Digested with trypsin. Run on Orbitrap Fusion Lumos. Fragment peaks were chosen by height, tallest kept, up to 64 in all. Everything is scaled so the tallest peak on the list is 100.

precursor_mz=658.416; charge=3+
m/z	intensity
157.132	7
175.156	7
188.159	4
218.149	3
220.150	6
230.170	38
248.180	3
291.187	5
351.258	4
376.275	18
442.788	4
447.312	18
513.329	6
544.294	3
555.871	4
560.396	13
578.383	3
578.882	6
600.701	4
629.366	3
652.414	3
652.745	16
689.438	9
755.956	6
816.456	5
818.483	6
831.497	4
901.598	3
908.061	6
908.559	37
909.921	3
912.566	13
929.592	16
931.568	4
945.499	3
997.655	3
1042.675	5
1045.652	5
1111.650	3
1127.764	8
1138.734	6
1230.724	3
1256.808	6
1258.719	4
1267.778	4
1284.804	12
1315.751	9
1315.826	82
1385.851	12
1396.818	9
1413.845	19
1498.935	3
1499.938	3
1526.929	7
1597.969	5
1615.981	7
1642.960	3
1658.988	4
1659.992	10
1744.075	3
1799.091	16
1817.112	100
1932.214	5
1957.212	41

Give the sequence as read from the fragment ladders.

The precursor at m/z 658.416, charge 3+, has a neutral mass of 1972.226 Da.

y ions read from the C-terminal end; the starting point is water plus a proton (19.018):
y1 376.275: +357.257 = K(+229.16)
y2 447.312: +71.037 = A
y3 560.396: +113.084 = L/I
y4 689.438: +129.042 = E
y5 818.483: +129.045 = E
y6 931.568: +113.085 = L/I
y 1230.724: +299.156 = a gap that could be L/I + W
Beyond the last y ion, up to the whole peptide (MH+): 742.51 = a gap that could be K(+229.16) + R, after taking off the terminal +229.16

Starting from a proton (1.007), the b series reads from the N-terminus:
b 929.592: +928.585 = a gap, left open
b 1042.675: +113.083 = L/I
b 1284.804: +242.129 = a gap that could be E + L/I
b 1413.845: +129.041 = E
b 1526.929: +113.084 = L/I
b 1597.969: +71.040 = A
Subtracting water and the last b ion from MH+: 357.25 = K(+229.16)

b 929.592 plus y 1230.724 differs from the neutral mass plus two protons by 186.08 = a gap that could be W, or A + D, or E + G

That gives (742.51 Da)(186.08 Da)LLEELAK(+229.16); these steps do not settle the rest. L is written for L/I.

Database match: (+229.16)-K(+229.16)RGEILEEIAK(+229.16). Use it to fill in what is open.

Gap 742.51 -> (+229.16)-K(+229.16)R (742.522)
Gap 186.08 -> GE (186.064)
Calculated mass 1972.229 Da; observed 1972.226 Da.

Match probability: 99%
Fragment ions:
230.170	intact tag
1413.845	b8
376.275	y1
447.312	y2
929.592	b4
652.745	p-NH3³⁺
560.396	y3
912.566	b4-NH3
1284.804	b7
1385.851	a8
1396.818	b8-NH3
689.438	y4
1526.929	b9
818.483	y5
1256.808	a7
1138.734	b6-NH3
513.329	b5-NH3²⁺
1597.969	b10
1042.675	b5
931.568	y6
1267.778	b7-NH3
1499.938	a9 isotope
901.598	a4
1498.935	a9
1230.724	y9
578.383	b6²⁺
652.414	p-H2O³⁺